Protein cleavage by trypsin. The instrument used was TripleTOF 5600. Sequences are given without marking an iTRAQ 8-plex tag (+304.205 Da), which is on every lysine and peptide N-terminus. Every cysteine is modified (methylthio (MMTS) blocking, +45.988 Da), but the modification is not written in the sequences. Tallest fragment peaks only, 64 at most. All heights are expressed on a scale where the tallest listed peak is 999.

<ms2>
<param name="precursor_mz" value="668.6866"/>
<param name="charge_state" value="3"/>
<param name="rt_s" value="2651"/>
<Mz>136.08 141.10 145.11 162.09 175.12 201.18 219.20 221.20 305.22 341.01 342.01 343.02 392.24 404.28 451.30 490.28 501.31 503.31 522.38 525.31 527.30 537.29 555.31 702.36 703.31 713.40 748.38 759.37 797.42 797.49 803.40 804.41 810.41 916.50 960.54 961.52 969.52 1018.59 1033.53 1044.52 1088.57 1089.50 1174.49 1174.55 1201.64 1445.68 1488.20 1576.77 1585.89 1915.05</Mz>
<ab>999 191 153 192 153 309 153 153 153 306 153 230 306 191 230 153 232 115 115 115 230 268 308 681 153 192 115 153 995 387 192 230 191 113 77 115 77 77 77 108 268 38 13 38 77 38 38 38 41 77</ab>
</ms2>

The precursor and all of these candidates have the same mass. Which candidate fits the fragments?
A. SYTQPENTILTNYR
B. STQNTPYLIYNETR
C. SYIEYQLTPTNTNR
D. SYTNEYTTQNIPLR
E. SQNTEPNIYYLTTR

C (SYIEYQLTPTNTNR). b and y ion matches: 3 for A, 2 for B, 9 for C, 3 for D and 2 for E.

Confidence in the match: fairly confident
Annotated peaks: Y immonium 136.08, y_1 175.12, b_1 392.24, b_2-18 537.29, b_2 555.31, y_6 702.36, b_4 797.42, y_7 803.40, y_8 916.50, b_6 1088.57, b_7 1201.64